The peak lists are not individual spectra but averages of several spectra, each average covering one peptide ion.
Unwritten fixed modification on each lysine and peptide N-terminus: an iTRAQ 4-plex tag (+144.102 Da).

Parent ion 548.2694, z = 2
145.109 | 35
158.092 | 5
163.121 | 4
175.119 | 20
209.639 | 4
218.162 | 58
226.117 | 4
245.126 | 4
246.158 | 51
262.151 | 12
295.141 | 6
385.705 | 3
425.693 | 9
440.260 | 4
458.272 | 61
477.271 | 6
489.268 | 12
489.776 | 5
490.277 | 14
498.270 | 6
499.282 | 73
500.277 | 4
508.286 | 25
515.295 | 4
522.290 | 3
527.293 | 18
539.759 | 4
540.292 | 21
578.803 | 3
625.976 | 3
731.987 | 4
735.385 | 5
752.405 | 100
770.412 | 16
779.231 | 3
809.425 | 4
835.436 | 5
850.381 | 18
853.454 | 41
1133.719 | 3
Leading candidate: TPQS[Phospho]PVSR
Confidence in the match: confident
Modified residues: phosphorylation on S4; Chemical formula: C40[13C]3H75N13[15N]O17P; Share of listed intensity explained: 73%; Organism: Mus musculus; Stretches of unproven order: P2-S4, P5-V6
Ion assignments: 752.405 is y(7)-H3PO4; 499.282 is precursor-H3PO4++; 458.272 is y(4); 218.162 is a(1); 246.158 is b(1); 145.109 is intact tag; 540.292 is b(4)-H3PO4; 175.119 is y(1); 850.381 is y(7); 527.293 is y(5)-H3PO4; 262.151 is y(2); 425.693 is y(7)++; 158.092 is y(1)-NH3; 226.117 is int(PQ); 245.126 is y(2)-NH3; 539.759 is precursor-NH3++; 440.260 is y(4)-H2O

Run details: The sample under study is from Mus musculus. Peptides were fragmented with HCD.